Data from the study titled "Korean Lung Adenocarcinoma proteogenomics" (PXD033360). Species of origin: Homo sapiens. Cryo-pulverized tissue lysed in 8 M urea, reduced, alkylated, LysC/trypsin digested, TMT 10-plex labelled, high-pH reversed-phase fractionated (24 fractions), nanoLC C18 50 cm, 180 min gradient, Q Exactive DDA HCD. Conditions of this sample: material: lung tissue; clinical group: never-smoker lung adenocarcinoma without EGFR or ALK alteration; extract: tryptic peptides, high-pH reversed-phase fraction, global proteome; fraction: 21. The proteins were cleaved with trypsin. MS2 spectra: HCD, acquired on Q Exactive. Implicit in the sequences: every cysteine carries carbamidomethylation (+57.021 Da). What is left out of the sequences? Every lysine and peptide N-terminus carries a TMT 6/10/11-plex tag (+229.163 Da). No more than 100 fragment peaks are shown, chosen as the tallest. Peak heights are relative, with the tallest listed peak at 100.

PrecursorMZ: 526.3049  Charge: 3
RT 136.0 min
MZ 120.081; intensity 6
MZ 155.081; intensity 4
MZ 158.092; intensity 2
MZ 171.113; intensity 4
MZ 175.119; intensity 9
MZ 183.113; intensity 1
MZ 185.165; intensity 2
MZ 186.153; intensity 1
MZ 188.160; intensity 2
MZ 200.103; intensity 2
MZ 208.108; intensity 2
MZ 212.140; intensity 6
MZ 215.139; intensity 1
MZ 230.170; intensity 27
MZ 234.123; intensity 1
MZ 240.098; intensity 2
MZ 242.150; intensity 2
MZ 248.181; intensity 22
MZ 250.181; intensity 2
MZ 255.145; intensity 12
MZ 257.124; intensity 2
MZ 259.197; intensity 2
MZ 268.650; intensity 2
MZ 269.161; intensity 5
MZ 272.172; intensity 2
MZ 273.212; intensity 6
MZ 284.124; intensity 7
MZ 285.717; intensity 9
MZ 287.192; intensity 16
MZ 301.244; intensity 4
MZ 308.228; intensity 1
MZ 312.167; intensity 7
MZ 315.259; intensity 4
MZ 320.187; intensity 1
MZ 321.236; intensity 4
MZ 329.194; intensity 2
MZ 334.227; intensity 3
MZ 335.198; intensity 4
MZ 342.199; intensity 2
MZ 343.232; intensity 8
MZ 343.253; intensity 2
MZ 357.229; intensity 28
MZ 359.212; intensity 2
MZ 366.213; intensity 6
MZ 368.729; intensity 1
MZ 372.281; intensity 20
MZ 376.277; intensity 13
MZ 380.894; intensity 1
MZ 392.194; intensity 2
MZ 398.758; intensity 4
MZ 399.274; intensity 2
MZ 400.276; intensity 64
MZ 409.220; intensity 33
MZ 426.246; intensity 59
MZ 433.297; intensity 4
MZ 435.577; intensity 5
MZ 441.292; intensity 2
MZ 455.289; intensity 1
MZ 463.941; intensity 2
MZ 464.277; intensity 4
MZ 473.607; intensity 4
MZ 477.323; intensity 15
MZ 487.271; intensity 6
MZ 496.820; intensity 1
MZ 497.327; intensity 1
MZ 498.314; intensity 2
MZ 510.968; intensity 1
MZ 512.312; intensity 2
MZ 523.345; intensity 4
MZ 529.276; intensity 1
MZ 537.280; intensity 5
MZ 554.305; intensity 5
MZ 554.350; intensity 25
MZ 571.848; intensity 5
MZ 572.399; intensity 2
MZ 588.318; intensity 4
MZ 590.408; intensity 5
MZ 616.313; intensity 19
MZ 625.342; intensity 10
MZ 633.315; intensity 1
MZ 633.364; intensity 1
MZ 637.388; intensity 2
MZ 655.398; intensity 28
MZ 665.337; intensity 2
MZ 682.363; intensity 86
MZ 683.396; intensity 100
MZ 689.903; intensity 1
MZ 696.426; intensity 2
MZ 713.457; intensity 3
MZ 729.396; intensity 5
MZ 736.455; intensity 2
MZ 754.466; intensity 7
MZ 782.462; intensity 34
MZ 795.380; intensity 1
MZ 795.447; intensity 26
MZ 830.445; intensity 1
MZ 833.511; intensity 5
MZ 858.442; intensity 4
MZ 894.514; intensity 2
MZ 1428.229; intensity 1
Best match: GLPGEVLGAQPGPR
Confidence in the match: confident, 99%
Mods: only the fixed ones
Elemental formula: C67[13C]4H118N19[15N]O20
Calculated mass: 1575.8936 Da
Precursor mass error: -0.4 ppm
Explained intensity: 69%
Cleavages seen: 13 of 13
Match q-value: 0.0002
Protein: Collagen alpha-2(IV) chain (COL4A2, P08572)
Position in protein: 771-784
Species: Homo sapiens
Observed mass: 1575.893 Da
Fragment assignments: 155.081 (int(PG)), 158.092 (y(1)-NH3), 171.113 (int(LG)), 175.119 (y(1)), 200.103 (int(AQ)), 230.170 (whole tag), 242.150 (int(LGA)), 255.145 (y(2)-NH3), 257.124 (int(GAQ)), 259.197 (a(1)), 272.172 (y(2)), 284.124 (int(PGE)), 287.192 (b(1)), 312.167 (y(3)-NH3), 329.194 (y(3)), 372.281 (a(2)), 400.276 (b(2)), 409.220 (y(4)-NH3), 426.246 (y(4)), 497.327 (b(3)), 537.280 (y(5)-NH3), 554.305 (y(5)), 554.350 (b(4)), 625.342 (y(6)), 655.398 (a(5)), 665.337 (y(7)-NH3), 682.363 (y(7)), 683.396 (b(5)), 754.466 (a(6)), 782.462 (b(6)), 795.447 (y(8)), 894.514 (y(9))